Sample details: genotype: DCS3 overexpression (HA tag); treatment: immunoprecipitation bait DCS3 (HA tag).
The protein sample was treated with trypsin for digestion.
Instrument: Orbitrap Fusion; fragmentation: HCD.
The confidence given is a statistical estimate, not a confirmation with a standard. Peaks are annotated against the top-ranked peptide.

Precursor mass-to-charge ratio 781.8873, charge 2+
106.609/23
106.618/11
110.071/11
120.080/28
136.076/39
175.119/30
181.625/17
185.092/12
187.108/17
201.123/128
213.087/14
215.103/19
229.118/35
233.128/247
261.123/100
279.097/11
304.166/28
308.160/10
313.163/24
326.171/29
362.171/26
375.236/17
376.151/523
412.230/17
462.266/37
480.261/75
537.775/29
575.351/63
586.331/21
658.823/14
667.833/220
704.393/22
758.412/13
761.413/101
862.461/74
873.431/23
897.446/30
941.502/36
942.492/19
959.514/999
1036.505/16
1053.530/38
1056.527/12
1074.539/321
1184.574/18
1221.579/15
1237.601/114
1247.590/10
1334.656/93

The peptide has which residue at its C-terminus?
R = arginine.

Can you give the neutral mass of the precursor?
1561.760 Da, the result of (m/z minus 1.00728) times 2.

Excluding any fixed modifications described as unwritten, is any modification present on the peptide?
No, none to report.

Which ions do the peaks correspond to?
| m/z | ion |
|---|---|
| 959.514 | y9 |
| 376.151 | internal-PYD |
| 1074.539 | y10 |
| 233.128 | internal-PY-CO |
| 667.833 | y12^2 |
| 201.123 | a2 |
| 1237.601 | y11 |
| 761.413 | y7 |
| 261.123 | internal-PY |
| 1334.656 | y12 |
| 480.261 | y9^2 |
| 862.461 | y8 |
| 575.351 | y5 |
| 136.076 | Imm-Y |
| 462.266 | y4 |
| 941.502 | y9-H2O |
| 229.118 | b2 |
| 175.119 | y1 |
| 537.775 | y10^2 |
| 326.171 | b3 |
| 704.393 | y6 |
| 942.492 | y9-NH3 |
| 375.236 | y3 |
| 213.087 | internal-DP |
| 658.823 | y12-H2O^2 |
| 1056.527 | y10-H2O |
| 185.092 | internal-DP-CO |
| 279.097 | internal-YD |
| 308.160 | b3-H2O |

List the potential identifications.
DLPYDPTGELSSLR (prob. 99%)

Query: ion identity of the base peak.
m/z 959.514 represents y9, namely the last 9 residues (PTGELSSLR), charge 1+.

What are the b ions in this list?
b2 and b3.